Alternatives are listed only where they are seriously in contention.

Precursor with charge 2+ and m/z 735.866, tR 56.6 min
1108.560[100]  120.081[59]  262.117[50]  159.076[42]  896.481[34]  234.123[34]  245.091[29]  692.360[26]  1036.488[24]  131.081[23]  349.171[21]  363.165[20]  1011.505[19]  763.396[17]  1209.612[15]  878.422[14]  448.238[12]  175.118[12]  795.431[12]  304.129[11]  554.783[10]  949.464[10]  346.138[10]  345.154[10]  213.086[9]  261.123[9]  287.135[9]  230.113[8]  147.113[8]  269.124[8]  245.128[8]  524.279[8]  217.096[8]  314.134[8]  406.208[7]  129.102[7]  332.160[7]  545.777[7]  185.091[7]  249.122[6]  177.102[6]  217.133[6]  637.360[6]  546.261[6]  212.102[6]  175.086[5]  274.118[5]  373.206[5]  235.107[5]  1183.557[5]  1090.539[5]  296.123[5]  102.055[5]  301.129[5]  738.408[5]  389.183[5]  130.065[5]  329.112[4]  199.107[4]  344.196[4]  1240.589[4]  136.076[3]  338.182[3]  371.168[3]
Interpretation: NFTPDTGTLSVYR (prob. 0.99)
Mods: none
Formula: C65H99N17O22
Monoisotopic mass: 1469.7151 Da
Matched intensity: 66%
Backbone bonds with an ion: 10 of 12
From protein: Pyruvate carboxylase (PANT1444_LOCUS3709, A0A7S0HFK9)
Residues: 385-397
Protein's organism: Phaeocystis antarctica
Neutral mass: 1469.717 Da
Ion assignments: 175.118: y1, 338.182: y2, 524.279: y4, 637.360: y5, 738.408: y6, 795.431: y7, 896.481: y8, 1011.505: y9, 1108.560: y10, 554.783: y10^2, 1209.612: y11, 262.117: b2, 363.165: b3, 1090.539: y10-H2O, 545.777: y10-H2O^2, 245.091: b2-NH3, 345.154: b3-H2O, 346.138: b3-NH3, 234.123: a2, 131.081: int TG-CO, 159.076: int TG, 185.091: int PD-CO, 199.107: int TP, 213.086: int PD, 249.122: int FT, 296.123: int TPD-H2O, 314.134: int TPD, 373.206: int TGTL, 120.081: Imm-F, 136.076: Imm-Y

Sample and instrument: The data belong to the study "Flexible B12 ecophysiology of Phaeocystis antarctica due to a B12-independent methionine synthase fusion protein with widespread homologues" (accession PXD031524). Species: Phaeocystis antarctica. The protease used was trypsin. The instrument was Q Exactive.